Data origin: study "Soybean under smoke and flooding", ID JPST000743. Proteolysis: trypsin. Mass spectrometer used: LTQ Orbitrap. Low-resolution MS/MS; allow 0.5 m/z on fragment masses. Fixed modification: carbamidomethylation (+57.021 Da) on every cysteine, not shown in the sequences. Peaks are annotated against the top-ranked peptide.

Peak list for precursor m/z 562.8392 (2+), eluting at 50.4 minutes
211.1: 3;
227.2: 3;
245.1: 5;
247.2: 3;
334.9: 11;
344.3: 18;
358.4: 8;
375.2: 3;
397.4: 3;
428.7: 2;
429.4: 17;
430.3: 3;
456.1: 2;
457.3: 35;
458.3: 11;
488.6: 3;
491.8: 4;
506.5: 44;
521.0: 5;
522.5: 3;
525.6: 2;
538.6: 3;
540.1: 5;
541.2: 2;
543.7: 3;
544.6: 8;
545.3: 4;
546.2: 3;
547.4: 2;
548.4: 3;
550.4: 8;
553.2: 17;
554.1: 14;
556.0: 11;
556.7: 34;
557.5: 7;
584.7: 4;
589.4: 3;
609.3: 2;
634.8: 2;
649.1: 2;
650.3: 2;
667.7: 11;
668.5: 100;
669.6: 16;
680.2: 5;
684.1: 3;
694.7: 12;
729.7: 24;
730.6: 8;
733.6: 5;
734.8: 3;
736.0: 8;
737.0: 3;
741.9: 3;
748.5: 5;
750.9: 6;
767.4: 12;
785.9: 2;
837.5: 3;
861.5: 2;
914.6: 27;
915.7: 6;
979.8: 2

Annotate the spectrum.
668.5,y6
334.9,y6²⁺
767.4,y7 +V
914.6,y8 +F
506.5,y9²⁺ +P
211.1,b2 +LP
358.4,b3 +F
457.3,b4 +V
245.1,y2-NH3
344.3,y3-NH3
429.4,a4
669.6,y6+i
915.7,y8+i

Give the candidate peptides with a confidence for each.
1. LPFVPLPVDK - very high

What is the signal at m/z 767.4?
m/z 767.4 is assigned as y7, that is, the last 7 residues (VPLPVDK), charge 1+.

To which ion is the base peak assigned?
Identity of m/z 668.5: y6 - the last 6 residues (PLPVDK), charge 1+.